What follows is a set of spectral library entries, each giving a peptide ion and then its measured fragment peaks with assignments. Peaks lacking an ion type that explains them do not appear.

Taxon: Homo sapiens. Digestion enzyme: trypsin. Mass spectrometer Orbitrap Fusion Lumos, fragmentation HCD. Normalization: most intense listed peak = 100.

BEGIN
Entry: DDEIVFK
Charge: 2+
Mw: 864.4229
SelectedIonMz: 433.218
ProductMz	I [%]	Annotation
294.182	100	y2
147.113	58	y1
231.062	53	b2
203.067	51	a2
393.251	47	y3
88.040	39	a1
360.105	30	b3
129.103	30	y1-H2O
506.335	27	y4
130.087	24	y1-NH3
635.378	23	y5
120.081	18	Imm-F
102.055	18	Imm-E
243.135	16	int EI
86.097	16	Imm-L/I
84.081	14	Imm-K-NH3
276.171	12	y2-H2O
219.150	11	int VF-CO
245.078	11	int DE
342.203	9	int EIV
617.367	9	y5-H2O
215.140	8	int EI-CO
213.160	8	int IV
358.162	7	int DEI
342.094	7	b3-H2O
213.051	6	b2-H2O
750.405	6	y6
217.083	6	int DE-CO
247.145	5	int VF
324.193	5	int EIV-H2O
84.045	5	Imm-E-H2O
185.165	5	int IV-CO
473.189	5	b4
332.110	3	a3
277.156	2	y2-NH3
457.231	2	int DEIV
225.124	2	int EI-H2O
455.179	2	b4-H2O
101.108	2	Imm-K
340.151	2	int DEI-H2O
END
Reliability: 0.99

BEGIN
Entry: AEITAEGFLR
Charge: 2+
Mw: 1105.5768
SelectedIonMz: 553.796
ProductMz	I [%]	Annotation
86.097	100	Imm-L/I
793.428	72	y7
621.342	63	y5
201.089	48	b2
692.379	39	y6
906.513	31	y8
120.082	30	Imm-F
173.094	28	a2
175.121	22	y1
492.298	18	y4
215.141	13	int IT
102.056	10	Imm-E
187.146	9	int IT-CO
302.138	8	int TAE
84.045	7	Imm-E-H2O
314.174	6	b3
158.094	6	y1-NH3
197.130	5	int IT-H2O
284.127	5	int TAE-H2O
415.223	4	b4
END
Reliability: 0.99

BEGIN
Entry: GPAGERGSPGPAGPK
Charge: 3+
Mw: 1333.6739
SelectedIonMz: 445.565
ProductMz	I [%]	Annotation
127.086	100	a2
155.081	55	b2
590.805	50	y13 2+
244.165	29	y2
301.186	29	y3
555.287	22	y12 2+
129.102	10	y1-H2O
469.275	8	y5
712.332	7	b8
226.155	7	y2-H2O
526.297	6	y6
147.113	6	y1
226.118	5	b3
462.256	5	y10 2+
END
Reliability: 0.99